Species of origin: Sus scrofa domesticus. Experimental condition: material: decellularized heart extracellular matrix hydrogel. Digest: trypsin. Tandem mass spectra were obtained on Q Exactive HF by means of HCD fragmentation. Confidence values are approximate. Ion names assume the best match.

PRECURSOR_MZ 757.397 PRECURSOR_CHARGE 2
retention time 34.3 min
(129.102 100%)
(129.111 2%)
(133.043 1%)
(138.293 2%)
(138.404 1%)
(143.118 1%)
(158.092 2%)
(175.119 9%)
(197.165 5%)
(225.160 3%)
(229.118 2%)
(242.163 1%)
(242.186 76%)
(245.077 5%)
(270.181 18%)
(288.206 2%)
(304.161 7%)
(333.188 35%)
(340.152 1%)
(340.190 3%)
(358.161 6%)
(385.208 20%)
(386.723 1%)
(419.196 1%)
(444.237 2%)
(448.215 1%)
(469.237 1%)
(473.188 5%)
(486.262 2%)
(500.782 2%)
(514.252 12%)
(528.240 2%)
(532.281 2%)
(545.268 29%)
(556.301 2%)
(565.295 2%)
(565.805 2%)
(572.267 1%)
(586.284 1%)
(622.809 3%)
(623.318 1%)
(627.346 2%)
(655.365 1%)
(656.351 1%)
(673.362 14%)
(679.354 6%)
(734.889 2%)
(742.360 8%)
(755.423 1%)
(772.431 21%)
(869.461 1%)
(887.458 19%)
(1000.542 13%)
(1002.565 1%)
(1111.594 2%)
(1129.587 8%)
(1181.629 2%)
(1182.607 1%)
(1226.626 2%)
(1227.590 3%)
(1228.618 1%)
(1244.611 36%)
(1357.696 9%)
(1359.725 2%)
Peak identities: 175.119 [y1] | 333.188 [y3] | 448.215 [y4] | 545.268 [y5] | 673.362 [y6] | 772.431 [y7] | 386.723 [y7++] | 887.458 [y8] | 444.237 [y8++] | 1000.542 [y9] | 1129.587 [y10] | 565.295 [y10++] | 1244.611 [y11] | 622.809 [y11++] | 1357.696 [y12] | 679.354 [y12++] | 270.181 [b2] | 385.208 [b3] | 514.252 [b4] | 742.360 [b6] | 158.092 [y1-NH3] | 528.240 [y5-NH3] | 1227.590 [y11-NH3] | 129.102 [a1] | 242.186 [a2] | 229.118 [int ID] | 245.077 [int DE] | 340.152 [int IDE-H2O] | 358.161 [int IDE] | 473.188 [int DELD]
Call: [+57.0215]-VIDELDVKPDGTR
Match confidence: leaning, 75%
Other candidates: another sequence or form (doubtful, 25%)